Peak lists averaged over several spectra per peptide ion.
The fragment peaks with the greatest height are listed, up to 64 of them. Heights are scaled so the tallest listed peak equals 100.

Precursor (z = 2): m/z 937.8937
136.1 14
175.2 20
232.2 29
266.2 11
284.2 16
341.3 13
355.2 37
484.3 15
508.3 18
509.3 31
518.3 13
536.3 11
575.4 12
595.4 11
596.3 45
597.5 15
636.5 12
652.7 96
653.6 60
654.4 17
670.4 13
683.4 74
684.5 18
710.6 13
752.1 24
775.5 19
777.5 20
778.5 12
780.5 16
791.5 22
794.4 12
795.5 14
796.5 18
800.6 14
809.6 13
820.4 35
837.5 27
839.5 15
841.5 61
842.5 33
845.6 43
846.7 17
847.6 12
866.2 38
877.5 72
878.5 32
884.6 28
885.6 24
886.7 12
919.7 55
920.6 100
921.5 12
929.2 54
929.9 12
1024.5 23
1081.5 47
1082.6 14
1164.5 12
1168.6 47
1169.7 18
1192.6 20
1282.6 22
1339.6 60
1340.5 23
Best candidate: SGGGGGYGNSGFGHSSGGYGR
Assignment confidence: 0.99
Chemical formula: C77H107N27O29
Calculated monoisotopic mass: 1873.7728 Da
Intensity explained: 53%
Bonds covered: 16 of 20
Residues the ladder does not order: S1-G2, G17-Y19
Assignments: 175.2 -> y1, 232.2 -> y2, 509.3 -> y5, 596.3 -> y6, 683.4 -> y7, 820.4 -> y8, 877.5 -> y9, 1024.5 -> y10, 1081.5 -> y11, 1168.6 -> y12, 1282.6 -> y13, 1339.6 -> y14, 670.4 -> y14(2+), 752.1 -> y15(2+), 780.5 -> y16(2+), 837.5 -> y18(2+), 866.2 -> y19(2+), 536.3 -> b7, 794.4 -> b10, 1192.6 -> b14, 355.2 -> b6-18, 518.3 -> b7-18, 575.4 -> b8-18, 508.3 -> a7, 929.2 -> precursor-18(2+), 136.1 -> immonium Y, 597.5 -> y6 isotope, 684.5 -> y7 isotope, 878.5 -> y9 isotope, 1082.6 -> y11 isotope, 1169.7 -> y12 isotope, 1340.5 -> y14 isotope

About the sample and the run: The sample comes from Zea mays. Spectra were acquired by HCD fragmentation. Fragments were measured at unit resolution, so match them within 0.5 m/z.